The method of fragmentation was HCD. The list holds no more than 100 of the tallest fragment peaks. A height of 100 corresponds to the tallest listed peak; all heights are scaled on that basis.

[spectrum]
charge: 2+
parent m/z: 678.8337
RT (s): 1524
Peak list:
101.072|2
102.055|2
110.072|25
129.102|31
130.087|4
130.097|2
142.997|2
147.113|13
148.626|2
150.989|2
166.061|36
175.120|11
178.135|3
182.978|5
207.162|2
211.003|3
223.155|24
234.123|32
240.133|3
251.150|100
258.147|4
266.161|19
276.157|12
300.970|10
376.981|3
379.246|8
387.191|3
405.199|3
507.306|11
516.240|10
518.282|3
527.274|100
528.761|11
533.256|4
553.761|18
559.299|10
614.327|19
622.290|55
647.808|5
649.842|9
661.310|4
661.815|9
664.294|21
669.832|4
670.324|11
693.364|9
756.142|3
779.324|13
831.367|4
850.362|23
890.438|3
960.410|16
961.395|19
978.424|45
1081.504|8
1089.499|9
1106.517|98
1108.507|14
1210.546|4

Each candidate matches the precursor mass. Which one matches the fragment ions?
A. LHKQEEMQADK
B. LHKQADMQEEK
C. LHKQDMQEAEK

(B)

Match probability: 99%
Fragment ions:
| m/z | ion |
|---|---|
| 147.113 | y1 |
| 276.157 | y2 |
| 405.199 | y3 |
| 533.256 | y4 |
| 664.294 | y5 |
| 779.324 | y6 |
| 850.362 | y7 |
| 978.424 | y8 |
| 1106.517 | y9 |
| 553.761 | y9^2 |
| 622.290 | y10^2 |
| 251.150 | b2 |
| 379.246 | b3 |
| 507.306 | b4 |
| 693.364 | b6 |
| 1081.504 | b9 |
| 1210.546 | b10 |
| 129.102 | y1-H2O |
| 130.087 | y1-NH3 |
| 258.147 | y2-H2O |
| 387.191 | y3-H2O |
| 516.240 | y4-NH3 |
| 960.410 | y8-H2O |
| 961.395 | y8-NH3 |
| 1089.499 | y9-NH3 |
| 223.155 | a2 |
| 669.832 | precursor-H2O^2 |
| 670.324 | precursor-NH3^2 |
| 266.161 | internal HK |
| 101.072 | Q immonium |
| 102.055 | E immonium |
| 110.072 | H immonium |